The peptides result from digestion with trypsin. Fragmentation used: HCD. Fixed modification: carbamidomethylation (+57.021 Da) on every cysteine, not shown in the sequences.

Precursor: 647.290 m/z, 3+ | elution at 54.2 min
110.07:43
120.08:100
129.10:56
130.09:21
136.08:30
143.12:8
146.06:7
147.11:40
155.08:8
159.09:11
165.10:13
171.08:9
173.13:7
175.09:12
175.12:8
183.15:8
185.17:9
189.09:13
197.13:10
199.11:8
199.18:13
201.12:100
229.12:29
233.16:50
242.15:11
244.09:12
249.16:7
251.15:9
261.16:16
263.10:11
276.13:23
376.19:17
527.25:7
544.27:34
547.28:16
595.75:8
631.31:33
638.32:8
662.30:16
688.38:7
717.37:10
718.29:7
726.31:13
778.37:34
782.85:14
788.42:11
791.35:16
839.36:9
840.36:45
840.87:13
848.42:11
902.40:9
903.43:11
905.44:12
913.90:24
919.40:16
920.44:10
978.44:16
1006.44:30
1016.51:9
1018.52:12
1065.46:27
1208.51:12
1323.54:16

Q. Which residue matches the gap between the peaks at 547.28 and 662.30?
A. The spacing comes out at 115.02. That corresponds to aspartate (D), residue mass 115.03.

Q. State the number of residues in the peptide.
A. Its length is 15 residues.

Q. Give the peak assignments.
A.
- 120.08: imm. F
- 129.10: y1-H2O
- 233.16: a2
- 840.36: y13^2+
- 147.11: y1
- 1006.44: y8
- 913.90: y14^2+
- 130.09: y1-NH3
- 376.19: b3
- 662.30: y5
- 261.16: b2
- 547.28: y4
- 791.35: y6
- 919.40: y7
- 1323.54: y10
- 782.85: y12^2+
- 726.31: y11^2+
- 1208.51: y9
- 159.09: imm. W
- 595.75: y9-H2O^2+

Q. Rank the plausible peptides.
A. IFDLQDW[+15.9949]SQEDERDK 90%

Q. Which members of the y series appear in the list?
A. y1, y4, y5, y6, y7, y8, y9, y10, y11, y12, y13 and y14.

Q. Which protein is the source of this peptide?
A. Succinate--CoA ligase [ADP-forming] subunit beta, mitochondrial (Sucla2, Q9Z2I9, Mus musculus), residues 288 to 302.

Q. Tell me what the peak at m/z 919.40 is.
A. m/z 919.40 = y7; the last 7 residues (QEDERDK), charge 1+.

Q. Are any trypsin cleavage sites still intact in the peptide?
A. 1; cleavage was missed after R13.